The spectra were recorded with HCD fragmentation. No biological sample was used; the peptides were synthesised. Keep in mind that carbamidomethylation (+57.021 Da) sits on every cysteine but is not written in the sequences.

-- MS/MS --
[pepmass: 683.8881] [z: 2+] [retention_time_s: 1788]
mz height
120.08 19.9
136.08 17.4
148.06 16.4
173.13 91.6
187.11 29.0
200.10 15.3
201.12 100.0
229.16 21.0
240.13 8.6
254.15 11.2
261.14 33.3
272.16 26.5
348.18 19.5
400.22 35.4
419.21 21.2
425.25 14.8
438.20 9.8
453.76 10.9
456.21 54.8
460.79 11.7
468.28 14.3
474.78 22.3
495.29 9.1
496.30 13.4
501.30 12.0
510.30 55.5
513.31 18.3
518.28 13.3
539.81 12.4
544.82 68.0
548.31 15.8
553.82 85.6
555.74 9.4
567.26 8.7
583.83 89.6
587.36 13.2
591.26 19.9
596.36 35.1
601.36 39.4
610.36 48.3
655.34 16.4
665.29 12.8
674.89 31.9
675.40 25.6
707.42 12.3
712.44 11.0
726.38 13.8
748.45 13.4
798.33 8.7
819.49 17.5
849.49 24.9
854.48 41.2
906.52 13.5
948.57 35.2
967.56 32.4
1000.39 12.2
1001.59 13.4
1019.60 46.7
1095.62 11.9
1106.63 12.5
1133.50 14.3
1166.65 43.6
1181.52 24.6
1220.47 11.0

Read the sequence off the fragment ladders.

With m/z 683.8881 and charge 2+, the precursor has a neutral mass of 1365.762 Da.

From a start of water plus a proton (19.018), the y ions read from the C-terminal end:
y1 148.06: +129.04 = E
y2 261.14: +113.08 = L/I
y3 348.18: +87.04 = S
y4 419.21: +71.03 = A
y5 518.28: +99.07 = V
y6 655.34: +137.06 = H
y7 726.38: +71.04 = A
y8 854.48: +128.10 = K
y9 967.56: +113.08 = L/I
y10 1095.62: +128.06 = Q
y11 1166.65: +71.03 = A
What is left from the last y ion to MH+: 200.12 = a gap that fits L/I + S, or T + V (order open)

b-ion series, N-terminus onward, starting at 1.007 (a proton):
b2 201.12: +200.11 = a gap that fits L/I + S, or T + V (order open)
b3 272.16: +71.04 = A
b4 400.22: +128.06 = Q
b5 513.31: +113.09 = L/I
b7 712.44: +199.13 = a gap that fits A + K (order open)
b8 849.49: +137.05 = H
b9 948.57: +99.08 = V
b10 1019.60: +71.03 = A
b11 1106.63: +87.03 = S
MH+ - H2O - last b ion: 242.13 = a gap that fits E + L/I, or K + N (order open)

The steps fix <gap 200.11>AQLKAHVASLE, where a mass stands for residues that they leave open. Read L as L or I.

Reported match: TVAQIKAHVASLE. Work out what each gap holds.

Gap 200.11 -> TV (200.116)
Its calculated mass is 1365.762 Da, and the precursor gives 1365.762.

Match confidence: 99%
Ion assignments:
- 148.06: y(1)
- 261.14: y(2)
- 348.18: y(3)
- 419.21: y(4)
- 518.28: y(5)
- 655.34: y(6)
- 726.38: y(7)
- 854.48: y(8)
- 967.56: y(9)
- 1095.62: y(10)
- 548.31: y(10) 2+
- 1166.65: y(11)
- 583.83: y(11) 2+
- 201.12: b(2)
- 272.16: b(3)
- 400.22: b(4)
- 513.31: b(5)
- 712.44: b(7)
- 849.49: b(8)
- 425.25: b(8) 2+
- 948.57: b(9)
- 474.78: b(9) 2+
- 1019.60: b(10)
- 510.30: b(10) 2+
- 1106.63: b(11)
- 553.82: b(11) 2+
- 610.36: b(12) 2+
- 254.15: b(3)-H2O
- 495.29: b(5)-H2O
- 1001.59: b(10)-H2O
- 501.30: b(10)-H2O 2+
- 544.82: b(11)-H2O 2+
- 601.36: b(12)-H2O 2+
- 173.13: a(2)
- 674.89: parent-H2O 2+
- 200.10: internal AQ